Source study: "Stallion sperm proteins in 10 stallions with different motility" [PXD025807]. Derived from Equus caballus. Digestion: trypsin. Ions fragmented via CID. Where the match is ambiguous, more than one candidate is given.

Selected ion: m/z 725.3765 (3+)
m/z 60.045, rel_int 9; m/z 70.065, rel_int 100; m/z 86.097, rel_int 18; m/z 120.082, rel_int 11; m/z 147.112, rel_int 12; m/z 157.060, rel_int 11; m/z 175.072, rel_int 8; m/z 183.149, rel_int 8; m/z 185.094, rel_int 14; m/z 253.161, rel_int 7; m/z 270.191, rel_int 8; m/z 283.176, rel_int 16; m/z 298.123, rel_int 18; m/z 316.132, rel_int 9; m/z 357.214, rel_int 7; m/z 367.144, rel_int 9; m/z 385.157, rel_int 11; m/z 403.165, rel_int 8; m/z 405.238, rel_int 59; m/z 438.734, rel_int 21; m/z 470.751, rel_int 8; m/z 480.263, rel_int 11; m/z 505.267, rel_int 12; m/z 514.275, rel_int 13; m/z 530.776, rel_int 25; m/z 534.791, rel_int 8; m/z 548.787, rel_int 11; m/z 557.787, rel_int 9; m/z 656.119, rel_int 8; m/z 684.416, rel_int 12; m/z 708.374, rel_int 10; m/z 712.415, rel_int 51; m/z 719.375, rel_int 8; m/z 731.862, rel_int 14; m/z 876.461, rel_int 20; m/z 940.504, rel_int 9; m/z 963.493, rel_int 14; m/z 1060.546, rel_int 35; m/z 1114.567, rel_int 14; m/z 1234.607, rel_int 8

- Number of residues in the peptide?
  Residues: 19.

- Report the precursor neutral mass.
  A neutral mass of 2173.108 Da follows from (m/z − 1.00728) × 3.

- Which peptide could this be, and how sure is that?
  LRPTPFPMSSPSPALDFWK, probability 99%

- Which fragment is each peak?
  - y1, 147.112
- y3, 480.263
- y5, 708.374
- y7, 876.461
- y7(2+), 438.734
- y8, 963.493
- y9, 1060.546
- y9(2+), 530.776
- y11, 1234.607
- y13(2+), 731.862
- b2, 270.191
- b5(2+), 283.176
- b6, 712.415
- b7(2+), 405.238
- b8, 940.504
- b8(2+), 470.751
- b9(2+), 514.275
- b10, 1114.567
- b10(2+), 557.787
- b2-NH3, 253.161
- b9-H2O(2+), 505.267
- b10-H2O(2+), 548.787
- a6, 684.416
- prec-H2O(3+), 719.375
- SS-H2O internal, 157.060
- SS internal, 175.072
- SP internal, 185.094
- PMS-H2O internal, 298.123
- PMS internal, 316.132
- PMSS internal, 403.165
- Imm-S, 60.045
- Imm-P, 70.065
- Imm-L/I, 86.097
- Imm-F, 120.082

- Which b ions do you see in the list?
  b2, b5, b6, b7, b8, b9 and b10.

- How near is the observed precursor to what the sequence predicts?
  Calc. m/z 725.3750, error +2.1 ppm.

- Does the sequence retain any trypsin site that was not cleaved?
  Missed sites: 0.